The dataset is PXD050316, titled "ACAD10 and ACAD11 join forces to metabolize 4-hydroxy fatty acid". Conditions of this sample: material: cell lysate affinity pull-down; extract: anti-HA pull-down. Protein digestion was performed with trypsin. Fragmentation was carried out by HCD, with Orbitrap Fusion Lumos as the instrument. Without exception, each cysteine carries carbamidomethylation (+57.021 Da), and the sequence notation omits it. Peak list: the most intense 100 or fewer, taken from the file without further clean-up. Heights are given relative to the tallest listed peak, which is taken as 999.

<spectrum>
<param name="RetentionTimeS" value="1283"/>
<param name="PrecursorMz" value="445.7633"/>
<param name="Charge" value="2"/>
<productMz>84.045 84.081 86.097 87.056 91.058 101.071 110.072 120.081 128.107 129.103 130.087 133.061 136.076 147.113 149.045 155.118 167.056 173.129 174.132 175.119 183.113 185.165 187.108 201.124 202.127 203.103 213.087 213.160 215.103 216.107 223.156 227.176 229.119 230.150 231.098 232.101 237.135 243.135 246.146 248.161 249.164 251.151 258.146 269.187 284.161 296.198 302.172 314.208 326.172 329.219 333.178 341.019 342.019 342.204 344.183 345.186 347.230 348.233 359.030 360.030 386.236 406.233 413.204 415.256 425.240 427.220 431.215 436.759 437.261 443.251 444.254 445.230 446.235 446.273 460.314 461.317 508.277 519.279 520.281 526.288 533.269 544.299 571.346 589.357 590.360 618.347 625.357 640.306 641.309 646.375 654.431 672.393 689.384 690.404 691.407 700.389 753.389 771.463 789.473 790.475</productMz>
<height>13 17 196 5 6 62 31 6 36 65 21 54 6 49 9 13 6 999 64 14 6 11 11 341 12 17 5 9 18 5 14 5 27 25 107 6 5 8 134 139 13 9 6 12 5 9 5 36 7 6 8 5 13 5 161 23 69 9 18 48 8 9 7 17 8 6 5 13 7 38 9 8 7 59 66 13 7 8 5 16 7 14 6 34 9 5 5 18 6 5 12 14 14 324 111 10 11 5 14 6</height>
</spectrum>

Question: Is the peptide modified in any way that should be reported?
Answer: None to report.

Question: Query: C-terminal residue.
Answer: That is lysine (K).

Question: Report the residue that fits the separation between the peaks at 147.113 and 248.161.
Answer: The distance between the peaks is 101.048, which fits the residue mass of threonine (T), 101.048.

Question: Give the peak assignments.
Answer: y1+ = 147.113; y2+ = 248.161; y3+ = 347.230; y4+ = 460.314; y5+ = 589.357; y6+ = 690.404; y7+ = 789.473; b2+ = 201.124; b3+ = 302.172; b4+ = 431.215; b5+ = 544.299; y1-H2O+ = 129.103; y1-NH3+ = 130.087; y2-H2O+ = 230.150; y3-H2O+ = 329.219; y5-H2O+ = 571.346; y6-H2O+ = 672.393; y7-H2O+ = 771.463; y7-H2O++ = 386.236; b2-H2O+ = 183.113; b3-H2O+ = 284.161; b4-H2O+ = 413.204; b5-H2O+ = 526.288; b6-H2O+ = 625.357; a2+ = 173.129; precursor-H2O++ = 436.759; internal-LV-CO = 185.165; internal-TE-CO = 203.103; internal-TE-H2O = 213.087; internal-LV = 213.160; internal-TE = 231.098; internal-EL = 243.135; internal-LVT-H2O = 296.198; internal-LVT = 314.208; internal-TEL-H2O = 326.172; internal-ELV = 342.204; internal-TEL = 344.183; internal-VTEL = 443.251; Imm-E-H2O = 84.045; Imm-K-NH3 = 84.081; Imm-L/I = 86.097; a2+ 13C = 174.132; b2+ 13C = 202.127; internal-TE 13C = 232.101; y2+ 13C = 249.164; internal-TEL 13C = 345.186; y3+ 13C = 348.233; precursor-H2O++ 13C = 437.261; internal-VTEL 13C = 444.254; y4+ 13C = 461.317; y5+ 13C = 590.360; y6+ 13C = 691.407; y7+ 13C = 790.475

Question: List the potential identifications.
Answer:
1. TVTELVTK, confident, 99%

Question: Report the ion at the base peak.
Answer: m/z 173.129 is assigned as a2+, that is, the first 2 residues (TV), charge 1+, minus CO.

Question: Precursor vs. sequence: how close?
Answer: m/z calculated: 445.7633. Resulting error: 0.0 ppm.

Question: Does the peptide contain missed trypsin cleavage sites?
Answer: Missed cleavages: none.